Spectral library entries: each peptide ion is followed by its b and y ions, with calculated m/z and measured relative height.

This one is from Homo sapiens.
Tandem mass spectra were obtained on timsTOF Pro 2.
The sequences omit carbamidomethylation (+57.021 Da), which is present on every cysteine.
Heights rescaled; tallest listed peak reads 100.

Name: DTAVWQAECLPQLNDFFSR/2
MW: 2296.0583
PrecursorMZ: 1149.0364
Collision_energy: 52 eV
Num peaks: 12
387.187 76 b4+
409.219 44 y3+
556.288 41 y4+
573.267 100 b5+
701.325 59 b6+
772.362 38 b7+
785.358 18 y6+
898.442 51 y7+
1061.436 27 b9+
1123.553 27 y9+
1174.520 48 b10+
1236.637 45 y10+

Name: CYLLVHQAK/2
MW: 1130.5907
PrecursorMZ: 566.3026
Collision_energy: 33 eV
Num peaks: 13
324.101 53 b2+
346.208 25 y3+
437.185 21 b3+
483.267 83 y4+
550.269 34 b4+
582.336 43 y5+
649.338 5 b5+
695.420 85 y6+
786.397 18 b6+
808.504 100 y7+
914.455 5 b7+
971.567 2 y8+
985.492 12 b8+

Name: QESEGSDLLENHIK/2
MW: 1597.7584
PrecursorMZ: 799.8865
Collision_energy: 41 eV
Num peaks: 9
345.140 60 b3+
511.299 98 y4+
640.341 88 y5+
753.425 48 y6+
866.509 38 y7+
981.536 75 y8+
1068.568 70 y9+
1125.590 100 y10+
1470.707 57 y13+

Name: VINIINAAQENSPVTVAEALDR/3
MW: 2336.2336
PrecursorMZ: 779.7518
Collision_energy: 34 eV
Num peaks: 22
327.203 28 b3+
403.230 31 y3+
440.287 37 b4+
474.267 42 y4+
535.796 57 y10++
553.371 53 b5+
603.310 100 y5+
667.414 26 b6+
674.347 69 y6+
738.451 33 b7+
773.415 45 y7+
800.402 53 y15++
809.488 28 b8+
835.921 45 y16++
874.463 26 y8+
937.547 27 b9+
949.484 38 y18++
973.531 13 y9+
1066.589 43 b10+
1070.584 39 y10+
1267.664 22 b12+
1271.659 45 y12+

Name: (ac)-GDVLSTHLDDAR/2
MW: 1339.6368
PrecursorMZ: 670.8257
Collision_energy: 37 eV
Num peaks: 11
246.156 66 y2+
314.135 70 b3+
361.183 31 y3+
427.219 31 b4+
476.210 97 y4+
589.294 84 y5+
726.353 100 y6+
827.401 36 y7+
914.433 52 y8+
1027.517 34 y9+
1095.495 41 b10+

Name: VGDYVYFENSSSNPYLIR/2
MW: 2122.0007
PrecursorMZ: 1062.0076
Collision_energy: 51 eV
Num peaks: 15
272.124 56 b3+
435.187 59 b4+
534.256 64 b5+
564.350 79 y4+
661.403 39 y5+
697.319 61 b6+
775.446 52 y6+
844.388 13 b7+
862.478 72 y7+
949.510 18 y8+
1036.542 100 y9+
1150.585 69 y10+
1174.505 39 b10+
1279.628 96 y11+
1589.759 8 y13+

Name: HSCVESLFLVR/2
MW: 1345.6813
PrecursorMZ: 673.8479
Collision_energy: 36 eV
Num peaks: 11
387.271 97 y3+
484.197 71 b4+
534.340 67 y4+
647.424 76 y5+
734.456 63 y6+
813.356 69 b7+
863.499 61 y7+
960.424 31 b8+
962.567 100 y8+
1122.598 30 y9+
1209.630 62 y10+

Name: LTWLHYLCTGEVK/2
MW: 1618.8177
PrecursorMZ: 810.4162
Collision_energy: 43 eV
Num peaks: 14
246.181 87 y2+
375.224 29 y3+
401.218 51 b3+
432.245 13 y4+
514.302 58 b4+
533.293 47 y5+
651.361 58 b5+
693.324 52 y6+
806.408 70 y7+
814.425 100 b6+
927.509 25 b7+
969.471 87 y8+
1087.539 62 b8+
1106.530 64 y9+

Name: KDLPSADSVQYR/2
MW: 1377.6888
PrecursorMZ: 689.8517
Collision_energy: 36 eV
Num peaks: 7
357.213 100 b3+
652.341 92 y5+
767.368 61 y6+
838.405 44 y7+
925.437 81 y8+
1022.490 81 y9+
1135.574 45 y10+

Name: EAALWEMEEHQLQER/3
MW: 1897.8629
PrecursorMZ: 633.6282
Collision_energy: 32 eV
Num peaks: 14
405.714 92 y6++
432.220 51 y3+
470.236 17 y7++
545.304 76 y4+
600.277 83 y9++
664.799 78 y10++
673.363 56 y5+
757.838 100 y11++
810.422 94 y6+
814.380 83 y12++
849.899 53 y13++
885.417 79 y14++
1068.507 63 y8+
1199.547 47 y9+

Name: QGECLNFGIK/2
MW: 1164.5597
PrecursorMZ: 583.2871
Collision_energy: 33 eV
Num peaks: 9
315.130 70 b3+
317.218 59 y3+
464.287 55 y4+
578.330 100 y5+
691.414 64 y6+
702.288 89 b6+
851.444 34 y7+
980.487 77 y8+
1037.508 49 y9+

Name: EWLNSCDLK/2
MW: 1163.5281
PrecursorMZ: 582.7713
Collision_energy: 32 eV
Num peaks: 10
316.129 37 b2+
375.224 27 y3+
429.213 28 b3+
535.254 22 y4+
543.256 10 b4+
622.286 20 y5+
630.288 35 b5+
736.329 100 y6+
849.413 33 y7+
1018.430 15 b8+

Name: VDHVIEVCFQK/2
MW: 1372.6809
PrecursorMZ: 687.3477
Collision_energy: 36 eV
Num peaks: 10
352.162 59 b3+
422.240 83 y3+
451.230 63 b4+
564.314 49 b5+
582.270 100 y4+
681.339 51 y5+
693.357 71 b6+
810.381 73 y6+
923.466 57 y7+
1022.534 80 y8+

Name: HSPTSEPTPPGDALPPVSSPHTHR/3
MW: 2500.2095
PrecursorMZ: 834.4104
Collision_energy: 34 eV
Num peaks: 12
557.791 100 y10++
614.333 41 y11++
637.786 22 b13++
694.328 31 b14++
734.369 12 y6+
791.381 44 b16++
837.374 17 b8+
920.470 40 y8+
1017.522 28 y9+
1114.575 18 y10+
1274.565 3 b13+
1298.696 24 y12+